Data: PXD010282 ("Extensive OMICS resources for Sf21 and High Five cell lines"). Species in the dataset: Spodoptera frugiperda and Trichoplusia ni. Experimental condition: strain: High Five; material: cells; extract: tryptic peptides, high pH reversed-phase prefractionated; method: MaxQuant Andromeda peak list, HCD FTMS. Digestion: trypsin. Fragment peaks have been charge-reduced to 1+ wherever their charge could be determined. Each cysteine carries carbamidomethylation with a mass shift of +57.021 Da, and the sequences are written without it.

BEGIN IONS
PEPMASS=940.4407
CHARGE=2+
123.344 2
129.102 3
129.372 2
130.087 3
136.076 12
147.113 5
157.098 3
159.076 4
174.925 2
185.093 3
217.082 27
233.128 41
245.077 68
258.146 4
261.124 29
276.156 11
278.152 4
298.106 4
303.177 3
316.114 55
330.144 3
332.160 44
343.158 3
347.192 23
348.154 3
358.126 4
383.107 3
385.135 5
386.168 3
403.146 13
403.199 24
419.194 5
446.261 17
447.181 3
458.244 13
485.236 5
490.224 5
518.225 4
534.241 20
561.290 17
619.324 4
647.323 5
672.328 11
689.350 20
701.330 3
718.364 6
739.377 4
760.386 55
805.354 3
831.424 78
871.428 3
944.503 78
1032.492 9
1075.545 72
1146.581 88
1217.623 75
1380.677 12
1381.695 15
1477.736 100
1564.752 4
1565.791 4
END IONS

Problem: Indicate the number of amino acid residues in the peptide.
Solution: It has 18 residues.

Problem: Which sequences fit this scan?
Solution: DEASPYAAMLAAQDVAEK (confidence 0.99)

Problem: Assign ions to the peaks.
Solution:
129.102  y1-H2O
130.087  y1-NH3
136.076  Imm-Y
147.113  y1
157.098  SP-CO internal
159.076  AS internal
185.093  SP internal
217.082  a2
233.128  PY-CO internal
245.077  b2
258.146  y2-H2O
261.124  PY internal
276.156  y2
298.106  b3-H2O
316.114  b3
330.144  SPY-H2O internal
332.160  PYA internal
343.158  QDV internal
347.192  y3
348.154  SPY internal
385.135  b4-H2O
386.168  AAQD internal
403.146  b4
403.199  PYAA internal
419.194  ASPY internal
446.261  y4
534.241  PYAAM internal
561.290  y5
647.323  PYAAML internal
672.328  y6-NH3
689.350  y6
739.377  y14^2
760.386  y7
831.424  y8
944.503  y9
1075.545  y10
1146.581  y11
1217.623  y12
1380.677  y13
1477.736  y14
1564.752  y15

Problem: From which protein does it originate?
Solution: Ribosomal protein S14 (LOC118268445, Q962R5, Spodoptera frugiperda), residues 67 to 84; it is shared, with other genes numbering 1.